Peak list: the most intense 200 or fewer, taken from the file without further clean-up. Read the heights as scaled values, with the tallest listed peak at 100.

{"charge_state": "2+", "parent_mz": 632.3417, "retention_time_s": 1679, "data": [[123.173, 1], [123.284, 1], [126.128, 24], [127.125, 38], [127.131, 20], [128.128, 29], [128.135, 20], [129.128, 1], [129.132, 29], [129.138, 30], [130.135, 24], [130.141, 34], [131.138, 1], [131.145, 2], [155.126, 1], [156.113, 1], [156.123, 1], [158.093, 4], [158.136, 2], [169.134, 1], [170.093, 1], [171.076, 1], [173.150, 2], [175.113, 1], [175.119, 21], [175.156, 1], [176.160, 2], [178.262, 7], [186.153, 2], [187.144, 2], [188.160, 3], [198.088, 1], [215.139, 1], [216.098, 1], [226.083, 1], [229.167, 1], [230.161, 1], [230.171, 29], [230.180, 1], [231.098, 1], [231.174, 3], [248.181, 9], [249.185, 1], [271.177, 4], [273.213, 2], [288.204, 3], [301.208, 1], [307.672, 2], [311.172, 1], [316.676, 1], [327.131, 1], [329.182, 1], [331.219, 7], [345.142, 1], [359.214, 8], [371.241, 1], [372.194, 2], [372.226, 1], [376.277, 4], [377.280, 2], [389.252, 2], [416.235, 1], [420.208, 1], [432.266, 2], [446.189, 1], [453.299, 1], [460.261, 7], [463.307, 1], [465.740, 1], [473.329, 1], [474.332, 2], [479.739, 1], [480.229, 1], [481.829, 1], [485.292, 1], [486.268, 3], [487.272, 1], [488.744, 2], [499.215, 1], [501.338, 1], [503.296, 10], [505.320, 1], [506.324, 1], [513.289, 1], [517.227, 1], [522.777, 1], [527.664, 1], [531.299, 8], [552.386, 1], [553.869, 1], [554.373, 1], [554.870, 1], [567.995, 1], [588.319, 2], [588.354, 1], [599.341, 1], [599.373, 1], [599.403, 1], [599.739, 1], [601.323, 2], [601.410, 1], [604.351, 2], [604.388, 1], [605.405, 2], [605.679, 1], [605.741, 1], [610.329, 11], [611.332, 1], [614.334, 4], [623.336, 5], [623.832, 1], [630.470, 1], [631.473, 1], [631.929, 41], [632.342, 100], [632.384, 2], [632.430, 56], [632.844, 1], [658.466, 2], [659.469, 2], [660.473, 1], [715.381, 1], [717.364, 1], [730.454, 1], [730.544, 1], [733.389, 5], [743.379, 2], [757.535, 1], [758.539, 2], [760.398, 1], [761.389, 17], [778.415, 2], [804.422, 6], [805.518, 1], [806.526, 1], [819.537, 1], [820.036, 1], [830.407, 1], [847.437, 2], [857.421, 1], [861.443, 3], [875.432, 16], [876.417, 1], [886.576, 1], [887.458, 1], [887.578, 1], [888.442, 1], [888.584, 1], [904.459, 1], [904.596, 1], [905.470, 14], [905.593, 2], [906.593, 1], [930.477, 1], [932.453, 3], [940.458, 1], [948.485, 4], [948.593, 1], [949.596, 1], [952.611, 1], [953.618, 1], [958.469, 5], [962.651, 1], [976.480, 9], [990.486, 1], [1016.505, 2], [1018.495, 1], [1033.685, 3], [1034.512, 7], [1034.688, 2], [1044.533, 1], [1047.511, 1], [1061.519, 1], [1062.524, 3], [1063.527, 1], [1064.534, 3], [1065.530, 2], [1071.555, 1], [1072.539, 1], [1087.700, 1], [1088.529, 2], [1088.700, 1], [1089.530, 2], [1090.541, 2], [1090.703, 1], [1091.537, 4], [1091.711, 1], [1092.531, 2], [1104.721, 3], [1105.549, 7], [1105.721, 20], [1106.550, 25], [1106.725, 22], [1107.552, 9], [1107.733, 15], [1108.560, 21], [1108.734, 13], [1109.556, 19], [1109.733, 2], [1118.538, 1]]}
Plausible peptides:
- [+229.1629]-ETATENTLR 0.99
Modifications: a TMT 6/10/11-plex tag on the N-terminus; Residues the ladder does not order: T4-E5
Annotation: {"126.13": "tag reporter", "127.13": "tag reporter", "127.13": "tag reporter", "128.13": "tag reporter", "128.14": "tag reporter", "129.13": "tag reporter", "129.13": "tag reporter", "129.14": "tag reporter", "130.14": "tag reporter", "130.14": "tag reporter", "131.14": "tag reporter", "131.15": "tag reporter", "158.09": "y1-NH3", "175.12": "y1", "230.17": "cleaved tag", "231.17": "cleaved tag isotope", "271.18": "y2-NH3", "288.20": "y2", "311.17": "internal-NTL-H2O", "327.13": "internal-TEN-H2O", "329.18": "internal-NTL", "331.22": "a1", "345.14": "internal-TEN", "359.21": "b1", "371.24": "y3-H2O", "372.23": "y3-NH3", "389.25": "y3", "432.27": "a2", "446.19": "internal-TENT", "460.26": "b2", "486.27": "y4-NH3", "487.27": "y4-NH3 isotope", "503.30": "y4", "513.29": "b3-H2O", "531.30": "b3", "614.33": "b4-H2O", "623.34": "precursor-H2O 2+", "632.34": "precursor 2+", "632.84": "precursor 2+ isotope", "715.38": "y6-H2O", "733.39": "y6", "743.38": "b5-H2O", "761.39": "b5", "804.42": "y7", "847.44": "a6", "857.42": "b6-H2O", "875.43": "b6", "887.46": "y8-H2O", "888.44": "y8-NH3", "905.47": "y8", "948.49": "a7", "958.47": "b7-H2O", "976.48": "b7", "1071.56": "b8-H2O", "1072.54": "b8-NH3"}

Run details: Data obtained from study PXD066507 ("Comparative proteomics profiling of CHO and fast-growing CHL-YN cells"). The sample derives from Cricetulus griseus. Recorded for this sample: tmt channels: CHO-K1-IgG cells, CHL-YN-IgG cells, lung tissue (triplicates); fraction: 24. Digestion protease: trypsin. Run on Orbitrap Fusion Lumos, fragmented with HCD.